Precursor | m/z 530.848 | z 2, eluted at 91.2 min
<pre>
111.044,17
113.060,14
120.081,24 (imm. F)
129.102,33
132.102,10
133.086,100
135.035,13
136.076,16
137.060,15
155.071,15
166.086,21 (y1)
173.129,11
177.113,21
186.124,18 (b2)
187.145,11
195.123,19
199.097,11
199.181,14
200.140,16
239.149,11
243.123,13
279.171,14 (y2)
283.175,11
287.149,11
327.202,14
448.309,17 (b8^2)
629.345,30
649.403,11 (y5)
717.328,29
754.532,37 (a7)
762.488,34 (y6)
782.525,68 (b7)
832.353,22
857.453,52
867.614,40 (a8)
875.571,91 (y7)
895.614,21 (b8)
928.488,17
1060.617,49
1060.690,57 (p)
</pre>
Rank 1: GKLLRTILF - almost certain
Monoisotopic mass: 1059.6805 Da; Protein match: Endoplasmic reticulum transmembrane helix translocase (ATP13A1, Q9HD20); Location: 424-432; Taxon: Homo sapiens

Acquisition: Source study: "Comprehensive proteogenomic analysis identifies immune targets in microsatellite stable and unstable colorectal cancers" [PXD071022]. Sample source (organism): Homo sapiens. Conditions of this sample: material: primary tumor tissue (colon); clinical group: colorectal adenocarcinoma; extract: HLA class I peptides (W6/32 immunoprecipitation). No protease digestion was performed before the peptides were measured. Source instrument: Orbitrap Ascend.